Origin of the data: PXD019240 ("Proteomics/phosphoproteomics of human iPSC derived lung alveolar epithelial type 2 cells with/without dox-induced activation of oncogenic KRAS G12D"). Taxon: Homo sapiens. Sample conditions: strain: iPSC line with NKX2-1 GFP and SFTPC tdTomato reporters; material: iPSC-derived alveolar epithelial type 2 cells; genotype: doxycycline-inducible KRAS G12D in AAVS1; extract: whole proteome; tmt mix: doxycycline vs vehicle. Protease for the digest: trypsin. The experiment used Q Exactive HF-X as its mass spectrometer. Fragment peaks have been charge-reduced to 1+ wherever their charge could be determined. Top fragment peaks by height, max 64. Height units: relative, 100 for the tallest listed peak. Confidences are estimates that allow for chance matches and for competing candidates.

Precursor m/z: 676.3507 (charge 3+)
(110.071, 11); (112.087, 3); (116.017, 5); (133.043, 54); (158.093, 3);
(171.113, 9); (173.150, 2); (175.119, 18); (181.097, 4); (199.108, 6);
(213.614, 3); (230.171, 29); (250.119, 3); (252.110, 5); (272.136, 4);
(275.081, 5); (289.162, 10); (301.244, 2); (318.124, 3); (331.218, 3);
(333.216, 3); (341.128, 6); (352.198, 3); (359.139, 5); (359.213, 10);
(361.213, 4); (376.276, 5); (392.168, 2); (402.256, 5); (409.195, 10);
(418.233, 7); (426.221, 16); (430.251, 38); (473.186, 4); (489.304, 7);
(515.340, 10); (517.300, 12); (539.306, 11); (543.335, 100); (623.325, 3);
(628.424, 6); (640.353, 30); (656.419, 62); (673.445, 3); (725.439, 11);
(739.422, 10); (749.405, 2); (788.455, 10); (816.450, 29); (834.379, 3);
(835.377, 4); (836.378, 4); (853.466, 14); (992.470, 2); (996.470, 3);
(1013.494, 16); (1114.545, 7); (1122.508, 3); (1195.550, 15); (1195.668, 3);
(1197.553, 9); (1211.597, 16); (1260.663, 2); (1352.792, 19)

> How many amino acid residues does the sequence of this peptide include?
15 residues in total.

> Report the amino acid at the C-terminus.
The residue is arginine (R).

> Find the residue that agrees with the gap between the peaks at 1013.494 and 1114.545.
Subtraction gives 101.051, which matches the residue mass of threonine (T) (101.048).

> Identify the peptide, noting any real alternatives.
[TMT6plex]-EALIC[Carbamidomethyl]PTC[Carbamidomethyl]NVTIHNR
Assignment confidence: 0.99
Could also be: nothing close

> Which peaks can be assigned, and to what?
110.071 = immonium H, 112.087 = immonium R-NH3, 133.043 = immonium C(cam), 158.093 = y1-NH3, 171.113 = PT-CO internal, 175.119 = y1, 181.097 = PT-H2O internal, 199.108 = PT internal, 213.614 = y3^2+, 230.171 = intact tag, 252.110 = HN internal, 272.136 = y2-NH3, 275.081 = C[Carbamidomethyl]N internal, 289.162 = y2, 331.218 = a1, 341.128 = C[Carbamidomethyl]PT-H2O internal, 352.198 = TIH internal, 359.139 = C[Carbamidomethyl]PT internal, 359.213 = b1, 361.213 = y6-H2O^2+, 402.256 = a2, 409.195 = y3-NH3, 418.233 = y7-H2O^2+, 426.221 = y3, 430.251 = b2, 473.186 = PTC[Carbamidomethyl]N internal, 515.340 = a3, 539.306 = y4, 543.335 = b3, 623.325 = y5-NH3, 628.424 = a4, 640.353 = y5, 656.419 = b4, 739.422 = y6, 788.455 = a5, 816.450 = b5, 853.466 = y7, 996.470 = y8-NH3, 1013.494 = y8, 1114.545 = y9, 1211.597 = y10

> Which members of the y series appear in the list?
y1, y2, y3, y4, y5, y6, y7, y8, y9 and y10.

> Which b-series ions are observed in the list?
b1, b2, b3, b4 and b5.

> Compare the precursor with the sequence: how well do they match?
The calculated m/z comes out at 676.3503, for an error of +0.6 ppm.

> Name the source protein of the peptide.
Rho guanine nucleotide exchange factor 2 (ARHGEF2, Q92974), residues 64 to 78.